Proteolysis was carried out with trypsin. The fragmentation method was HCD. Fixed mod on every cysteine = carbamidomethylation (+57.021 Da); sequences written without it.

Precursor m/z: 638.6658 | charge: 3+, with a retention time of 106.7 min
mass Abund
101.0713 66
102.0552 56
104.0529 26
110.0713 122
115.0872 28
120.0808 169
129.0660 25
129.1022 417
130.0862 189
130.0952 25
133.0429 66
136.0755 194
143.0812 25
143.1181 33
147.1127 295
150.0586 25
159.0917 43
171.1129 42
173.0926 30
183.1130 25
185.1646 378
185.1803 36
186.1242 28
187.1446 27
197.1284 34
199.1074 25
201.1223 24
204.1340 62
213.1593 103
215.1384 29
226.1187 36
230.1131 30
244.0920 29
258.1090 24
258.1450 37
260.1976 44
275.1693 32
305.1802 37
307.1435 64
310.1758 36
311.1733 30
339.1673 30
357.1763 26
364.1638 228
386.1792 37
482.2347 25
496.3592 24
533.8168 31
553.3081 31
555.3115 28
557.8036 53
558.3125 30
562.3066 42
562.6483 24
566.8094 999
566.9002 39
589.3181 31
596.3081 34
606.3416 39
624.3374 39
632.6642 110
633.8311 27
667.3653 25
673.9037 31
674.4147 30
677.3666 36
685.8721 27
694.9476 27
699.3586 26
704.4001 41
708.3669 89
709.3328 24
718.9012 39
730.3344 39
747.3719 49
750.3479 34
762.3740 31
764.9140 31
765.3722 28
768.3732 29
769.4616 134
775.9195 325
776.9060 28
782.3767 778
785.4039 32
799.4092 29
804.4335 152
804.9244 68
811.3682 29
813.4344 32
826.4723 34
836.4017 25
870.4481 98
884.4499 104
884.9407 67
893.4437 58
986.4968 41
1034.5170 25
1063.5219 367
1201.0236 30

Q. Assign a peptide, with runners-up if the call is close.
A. {"GGDRIPADLRIISAN[Deamidated]GCK": "90%"}

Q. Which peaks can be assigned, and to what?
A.
147.11 → y1
307.14 → y2
364.16 → y3
750.35 → y7
566.81 → y10 2+
708.37 → y13 2+
764.91 → y14 2+
562.31 → y15 3+
386.18 → b4
596.31 → b6
667.37 → b7
782.38 → b8
775.92 → b15 2+
804.43 → b16 2+
884.45 → b17 2+
129.10 → y1-H2O
130.09 → y1-NH3
557.80 → y10-H2O 2+
699.36 → y13-H2O 2+
482.23 → b5-NH3
632.66 → prec-H2O 3+
183.11 → int. IS-H2O
201.12 → int. IS
244.09 → int. AN[Deamidated]G
496.36 → int. LRII
553.31 → int. PADLR
133.04 → imm C(cam)